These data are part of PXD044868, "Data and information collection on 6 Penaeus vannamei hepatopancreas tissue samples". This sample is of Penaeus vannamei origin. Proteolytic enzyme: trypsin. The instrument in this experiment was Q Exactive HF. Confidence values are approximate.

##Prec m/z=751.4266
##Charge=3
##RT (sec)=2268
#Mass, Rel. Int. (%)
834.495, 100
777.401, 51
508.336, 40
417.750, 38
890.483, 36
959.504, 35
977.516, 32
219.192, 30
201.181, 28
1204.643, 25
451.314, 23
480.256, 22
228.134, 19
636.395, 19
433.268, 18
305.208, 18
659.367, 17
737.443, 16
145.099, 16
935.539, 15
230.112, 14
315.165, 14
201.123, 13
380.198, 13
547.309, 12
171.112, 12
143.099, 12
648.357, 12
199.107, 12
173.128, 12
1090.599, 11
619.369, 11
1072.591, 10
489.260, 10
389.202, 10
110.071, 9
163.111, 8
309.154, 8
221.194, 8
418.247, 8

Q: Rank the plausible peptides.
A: (+304.21)-QNTEISINLTPTQGK(+304.21) [99%]

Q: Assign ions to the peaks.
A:
  451.314 y1 +K(+304.21)
  508.336 y2 +G
  636.395 y3 +Q
  737.443 y4 +T
  834.495 y5 +P
  417.750 y5++
  935.539 y6 +T
  433.268 b1 +(+304.21)-Q
  547.309 b2 +N
  648.357 b3 +T
  777.401 b4 +E
  890.483 b5 +I
  977.516 b6 +S
  1090.599 b7 +I
  1204.643 b8 +N
  619.369 y3-NH3
  959.504 b6-H2O
  1072.591 b7-H2O
  171.112 int(TP-CO)
  173.128 int(IS-CO)
  199.107 int(TP)
  201.123 int(IS)
  228.134 int(IN)
  230.112 int(TQ)
  315.165 int(SIN)
  305.208 cleaved tag

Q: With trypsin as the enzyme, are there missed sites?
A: No.